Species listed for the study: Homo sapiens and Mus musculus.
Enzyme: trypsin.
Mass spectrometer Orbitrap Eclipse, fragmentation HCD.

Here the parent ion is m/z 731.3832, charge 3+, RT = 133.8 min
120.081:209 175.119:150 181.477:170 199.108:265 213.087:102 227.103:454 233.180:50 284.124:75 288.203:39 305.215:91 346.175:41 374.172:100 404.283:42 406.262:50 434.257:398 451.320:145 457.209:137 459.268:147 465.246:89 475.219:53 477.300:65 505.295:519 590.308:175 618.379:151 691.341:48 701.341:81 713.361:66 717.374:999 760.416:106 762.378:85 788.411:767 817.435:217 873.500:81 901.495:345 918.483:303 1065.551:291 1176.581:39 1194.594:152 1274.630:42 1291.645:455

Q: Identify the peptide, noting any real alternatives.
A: [TMTpro]-EAPDALPEFTVQMGNLR
Est. probability: 99%
Other contenders: none

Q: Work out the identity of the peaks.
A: 175.12 y1, 288.20 y2, 459.27 y4, 590.31 y5, 817.44 y7, 918.48 y8, 1065.55 y9, 1194.59 y10, 1291.65 y11, 434.26 b1, 505.30 b2, 717.37 b4, 788.41 b5, 901.50 b6, 701.34 y6-NH3, 1176.58 y10-H2O, 1274.63 y11-NH3, 406.26 a1, 477.30 a2, 760.42 a5, 873.50 a6, 199.11 int(PE-CO), 213.09 int(PD), 227.10 int(PE), 284.12 int(APD), 374.17 int(PEF), 475.22 int(PEFT), 120.08 imm(F), 305.22 tag ion

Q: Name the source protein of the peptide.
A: Plexin-B1 (Plxnb1, Q8CJH3, Mus musculus), residues 1437 to 1453.